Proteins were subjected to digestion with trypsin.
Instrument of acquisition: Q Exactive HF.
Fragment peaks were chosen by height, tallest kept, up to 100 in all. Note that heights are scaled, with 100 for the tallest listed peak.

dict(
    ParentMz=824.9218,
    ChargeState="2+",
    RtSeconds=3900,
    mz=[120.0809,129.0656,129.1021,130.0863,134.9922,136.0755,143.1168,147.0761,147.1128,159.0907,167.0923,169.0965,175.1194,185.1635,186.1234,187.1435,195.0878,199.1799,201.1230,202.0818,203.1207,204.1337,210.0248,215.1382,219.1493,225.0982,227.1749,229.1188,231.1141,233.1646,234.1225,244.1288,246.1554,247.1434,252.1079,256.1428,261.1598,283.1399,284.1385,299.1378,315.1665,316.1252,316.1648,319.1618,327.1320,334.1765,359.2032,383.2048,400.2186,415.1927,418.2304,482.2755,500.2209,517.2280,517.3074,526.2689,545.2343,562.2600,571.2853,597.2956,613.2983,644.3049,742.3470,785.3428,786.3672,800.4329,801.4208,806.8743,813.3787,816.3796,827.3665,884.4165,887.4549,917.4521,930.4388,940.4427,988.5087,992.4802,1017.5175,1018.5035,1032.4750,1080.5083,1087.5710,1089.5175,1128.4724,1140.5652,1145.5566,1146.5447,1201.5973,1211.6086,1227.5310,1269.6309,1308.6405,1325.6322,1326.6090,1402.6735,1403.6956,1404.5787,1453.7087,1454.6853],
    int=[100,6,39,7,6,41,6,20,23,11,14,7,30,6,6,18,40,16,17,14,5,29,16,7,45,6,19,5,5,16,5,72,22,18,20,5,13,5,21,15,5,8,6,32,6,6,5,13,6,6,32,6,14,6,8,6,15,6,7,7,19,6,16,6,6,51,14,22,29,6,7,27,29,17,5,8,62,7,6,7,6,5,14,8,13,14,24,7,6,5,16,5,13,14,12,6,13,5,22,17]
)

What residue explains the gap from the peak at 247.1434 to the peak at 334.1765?
The gap is 87.0331, which matches serine (S), residue mass 87.0320.

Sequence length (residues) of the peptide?
Number of residues: 15.

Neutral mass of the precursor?
1647.829 Da, which is the difference m/z − 1.00728 multiplied by 2.

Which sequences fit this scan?
VFSNNVTSPWVVDGK
Est. probability: 99%
Not ruled out: none close

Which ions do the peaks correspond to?
120.0809 imm F, 129.1021 y1-H2O, 130.0863 y1-NH3, 147.1128 y1, 159.0907 imm W, 186.1234 y2-H2O, 204.1337 y2, 219.1493 a2, 247.1434 b2, 315.1665 internal NVT, 316.1252 internal SNN, 316.1648 b3-H2O, 319.1618 y3, 334.1765 b3, 383.2048 internal PWV, 400.2186 y4-H2O, 415.1927 internal SNNV, 418.2304 y4, 482.2755 internal PWVV, 517.3074 y5, 545.2343 b5-NH3, 562.2600 b5, 644.3049 b6-NH3, 800.4329 y7, 887.4549 y8, 988.5087 y9, 1087.5710 y10, 1201.5973 y11, 1402.6735 y13

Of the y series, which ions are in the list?
y1, y2, y3, y4, y5, y7, y8, y9, y10, y11 and y13.

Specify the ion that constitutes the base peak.
The identity of the m/z 120.0809 peak is imm F: the immonium ion of phenylalanine.

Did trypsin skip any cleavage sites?
None present.

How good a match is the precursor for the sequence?
Error +2.0 ppm vs. calculated m/z 824.9201.